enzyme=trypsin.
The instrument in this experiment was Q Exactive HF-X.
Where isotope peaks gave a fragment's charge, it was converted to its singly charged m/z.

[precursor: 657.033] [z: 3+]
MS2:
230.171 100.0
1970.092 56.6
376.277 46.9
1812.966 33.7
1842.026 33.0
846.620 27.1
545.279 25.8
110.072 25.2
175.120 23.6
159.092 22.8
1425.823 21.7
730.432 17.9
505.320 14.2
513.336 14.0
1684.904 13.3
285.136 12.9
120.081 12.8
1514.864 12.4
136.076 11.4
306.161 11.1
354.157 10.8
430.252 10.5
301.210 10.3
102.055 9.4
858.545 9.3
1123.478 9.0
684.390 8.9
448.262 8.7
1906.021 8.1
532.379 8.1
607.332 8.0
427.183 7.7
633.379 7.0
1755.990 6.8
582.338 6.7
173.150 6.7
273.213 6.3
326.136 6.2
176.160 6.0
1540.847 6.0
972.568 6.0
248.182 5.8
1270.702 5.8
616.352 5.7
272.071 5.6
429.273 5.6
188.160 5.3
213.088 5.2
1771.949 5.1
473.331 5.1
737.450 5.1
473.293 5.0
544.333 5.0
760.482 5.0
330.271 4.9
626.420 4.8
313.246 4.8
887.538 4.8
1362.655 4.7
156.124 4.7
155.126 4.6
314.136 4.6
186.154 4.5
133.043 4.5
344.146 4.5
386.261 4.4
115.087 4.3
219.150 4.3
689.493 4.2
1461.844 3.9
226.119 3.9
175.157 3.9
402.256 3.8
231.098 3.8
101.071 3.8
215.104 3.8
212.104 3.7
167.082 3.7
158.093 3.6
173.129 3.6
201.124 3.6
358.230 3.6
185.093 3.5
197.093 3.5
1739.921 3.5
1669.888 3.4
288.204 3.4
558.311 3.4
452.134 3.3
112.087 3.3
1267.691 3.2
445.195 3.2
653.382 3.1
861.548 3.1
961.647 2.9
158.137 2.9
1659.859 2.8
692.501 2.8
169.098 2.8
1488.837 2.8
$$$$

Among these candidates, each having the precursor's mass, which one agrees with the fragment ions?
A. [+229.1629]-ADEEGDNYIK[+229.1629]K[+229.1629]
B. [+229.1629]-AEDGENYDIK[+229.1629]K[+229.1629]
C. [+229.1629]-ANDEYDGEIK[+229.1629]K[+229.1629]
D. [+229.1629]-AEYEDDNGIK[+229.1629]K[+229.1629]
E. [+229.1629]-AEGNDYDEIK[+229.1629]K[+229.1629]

B, sequence [+229.1629]-AEDGENYDIK[+229.1629]K[+229.1629]. Matched b and y ions: 5 for A, 7 for B, 4 for C, 5 for D and 5 for E.

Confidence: 0.99
Marked peaks: 376.277 y(1)+ | 846.620 y(3)+ | 961.647 y(4)+ | 301.210 b(1)+ | 430.252 b(2)+ | 545.279 b(3)+ | 1123.478 b(8)+ | 273.213 a(1)+ | 402.256 a(2)+ | 102.055 imm E | 136.076 imm Y | 230.171 intact tag